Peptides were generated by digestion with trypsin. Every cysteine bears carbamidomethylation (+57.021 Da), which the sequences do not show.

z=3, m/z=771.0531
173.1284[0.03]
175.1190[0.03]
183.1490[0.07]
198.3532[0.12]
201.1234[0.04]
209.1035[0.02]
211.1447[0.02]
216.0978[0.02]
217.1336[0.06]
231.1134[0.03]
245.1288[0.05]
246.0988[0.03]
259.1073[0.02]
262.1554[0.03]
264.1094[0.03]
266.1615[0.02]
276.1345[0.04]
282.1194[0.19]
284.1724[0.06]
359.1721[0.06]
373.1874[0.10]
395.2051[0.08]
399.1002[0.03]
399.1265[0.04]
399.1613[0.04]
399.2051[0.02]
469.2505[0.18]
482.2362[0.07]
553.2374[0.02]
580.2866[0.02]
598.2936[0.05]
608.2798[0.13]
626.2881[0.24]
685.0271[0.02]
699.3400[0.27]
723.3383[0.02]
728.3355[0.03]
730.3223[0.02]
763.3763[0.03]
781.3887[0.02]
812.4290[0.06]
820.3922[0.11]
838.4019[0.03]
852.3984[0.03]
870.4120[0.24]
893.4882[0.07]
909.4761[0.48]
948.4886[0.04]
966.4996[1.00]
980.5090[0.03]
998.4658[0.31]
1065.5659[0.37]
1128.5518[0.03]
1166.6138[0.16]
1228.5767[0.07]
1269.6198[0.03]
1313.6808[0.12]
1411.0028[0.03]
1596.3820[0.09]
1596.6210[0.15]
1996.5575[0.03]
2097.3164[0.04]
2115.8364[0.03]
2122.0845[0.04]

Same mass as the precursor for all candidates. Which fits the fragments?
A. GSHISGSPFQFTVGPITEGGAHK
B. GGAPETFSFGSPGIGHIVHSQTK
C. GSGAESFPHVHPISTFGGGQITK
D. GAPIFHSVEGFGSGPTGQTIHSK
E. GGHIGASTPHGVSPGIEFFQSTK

A = GSHISGSPFQFTVGPITEGGAHK. The b and y ions that match come to 17 for A, 0 for B, 0 for C, 0 for D and 1 for E.

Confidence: 0.99
Assignments:
- internal IS-CO, 173.1284
- internal PI-CO, 183.1490
- internal IS, 201.1234
- internal AH, 209.1035
- internal PI, 211.1447
- internal PF-CO, 217.1336
- internal PF, 245.1288
- b3-H2O, 264.1094
- y2-H2O, 266.1615
- internal FQ, 276.1345
- b3, 282.1194
- y2, 284.1724
- internal PFQ, 373.1874
- b4, 395.2051
- y5, 469.2505
- b5, 482.2362
- y6-H2O, 580.2866
- y6, 598.2936
- b7-H2O, 608.2798
- b7, 626.2881
- y7, 699.3400
- b8, 723.3383
- y8, 812.4290
- b9-H2O, 852.3984
- b9, 870.4120
- y9, 909.4761
- y10-H2O, 948.4886
- y10, 966.4996
- b10, 998.4658
- y11, 1065.5659
- y12, 1166.6138
- b12-H2O, 1228.5767
- y13, 1313.6808